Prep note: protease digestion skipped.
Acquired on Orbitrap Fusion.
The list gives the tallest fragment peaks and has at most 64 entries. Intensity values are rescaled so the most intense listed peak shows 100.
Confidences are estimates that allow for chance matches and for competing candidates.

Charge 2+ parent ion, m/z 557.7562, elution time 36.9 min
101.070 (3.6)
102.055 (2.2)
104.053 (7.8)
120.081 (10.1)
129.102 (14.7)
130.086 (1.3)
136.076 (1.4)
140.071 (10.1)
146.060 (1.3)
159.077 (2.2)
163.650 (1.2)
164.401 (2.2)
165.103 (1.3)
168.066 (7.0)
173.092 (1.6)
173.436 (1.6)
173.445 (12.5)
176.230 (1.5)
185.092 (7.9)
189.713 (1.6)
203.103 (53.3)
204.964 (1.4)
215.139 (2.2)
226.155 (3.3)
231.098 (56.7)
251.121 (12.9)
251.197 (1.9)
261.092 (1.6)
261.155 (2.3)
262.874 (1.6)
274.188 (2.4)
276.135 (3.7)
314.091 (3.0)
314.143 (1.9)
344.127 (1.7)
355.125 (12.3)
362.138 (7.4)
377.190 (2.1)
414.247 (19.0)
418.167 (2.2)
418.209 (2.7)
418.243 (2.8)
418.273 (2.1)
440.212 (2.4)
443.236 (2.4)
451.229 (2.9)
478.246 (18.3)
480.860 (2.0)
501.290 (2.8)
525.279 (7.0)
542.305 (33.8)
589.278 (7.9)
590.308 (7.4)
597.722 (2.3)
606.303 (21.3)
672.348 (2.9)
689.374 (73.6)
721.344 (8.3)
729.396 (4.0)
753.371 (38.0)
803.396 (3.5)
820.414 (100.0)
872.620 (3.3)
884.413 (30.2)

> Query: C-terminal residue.
It is valine (V).

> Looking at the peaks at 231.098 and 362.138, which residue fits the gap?
The gap equals 131.040 and corresponds to methionine (M), which has a residue mass of 131.040.

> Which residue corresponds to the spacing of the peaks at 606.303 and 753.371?
Observed 147.068, residue mass 147.068, matched to phenylalanine (F).

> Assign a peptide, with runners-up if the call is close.
TEMFQGM(+15.99)RV
Reliability: 99%

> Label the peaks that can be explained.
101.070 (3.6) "imm(Q)"
102.055 (2.2) "imm(E)"
104.053 (7.8) "imm(M)"
120.081 (10.1) "imm(F)"
129.102 (14.7) "unassigned"
130.086 (1.3) "unassigned"
136.076 (1.4) "unassigned"
140.071 (10.1) "unassigned"
146.060 (1.3) "unassigned"
159.077 (2.2) "unassigned"
163.650 (1.2) "unassigned"
164.401 (2.2) "unassigned"
165.103 (1.3) "unassigned"
168.066 (7.0) "unassigned"
173.092 (1.6) "unassigned"
173.436 (1.6) "unassigned"
173.445 (12.5) "unassigned"
176.230 (1.5) "unassigned"
185.092 (7.9) "unassigned"
189.713 (1.6) "unassigned"
203.103 (53.3) "a2"
204.964 (1.4) "unassigned"
215.139 (2.2) "unassigned"
226.155 (3.3) "unassigned"
231.098 (56.7) "b2"
251.121 (12.9) "unassigned"
251.197 (1.9) "unassigned"
261.092 (1.6) "unassigned"
261.155 (2.3) "unassigned"
262.874 (1.6) "unassigned"
274.188 (2.4) "y2"
276.135 (3.7) "unassigned"
314.091 (3.0) "unassigned"
314.143 (1.9) "unassigned"
344.127 (1.7) "b3-H2O"
355.125 (12.3) "unassigned"
362.138 (7.4) "b3"
377.190 (2.1) "y6 2+"
414.247 (19.0) "y4-CH4SO"
418.167 (2.2) "unassigned"
418.209 (2.7) "unassigned"
418.243 (2.8) "unassigned"
418.273 (2.1) "unassigned"
440.212 (2.4) "unassigned"
443.236 (2.4) "unassigned"
451.229 (2.9) "unassigned"
478.246 (18.3) "y4"
480.860 (2.0) "unassigned"
501.290 (2.8) "unassigned"
525.279 (7.0) "unassigned"
542.305 (33.8) "y5-CH4SO"
589.278 (7.9) "y5-NH3"
590.308 (7.4) "unassigned"
597.722 (2.3) "unassigned"
606.303 (21.3) "y5"
672.348 (2.9) "unassigned"
689.374 (73.6) "y6-CH4SO"
721.344 (8.3) "unassigned"
729.396 (4.0) "unassigned"
753.371 (38.0) "y6"
803.396 (3.5) "unassigned"
820.414 (100.0) "y7-CH4SO"
872.620 (3.3) "unassigned"
884.413 (30.2) "y7"

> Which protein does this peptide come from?
Short-chain dehydrogenase/reductase 3 (DHRS3, O75911), residues 224 to 232.

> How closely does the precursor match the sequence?
The mass error is +2.8 ppm, as the calculated m/z is 557.7546.

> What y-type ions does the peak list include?
y2, y4, y5, y6 and y7.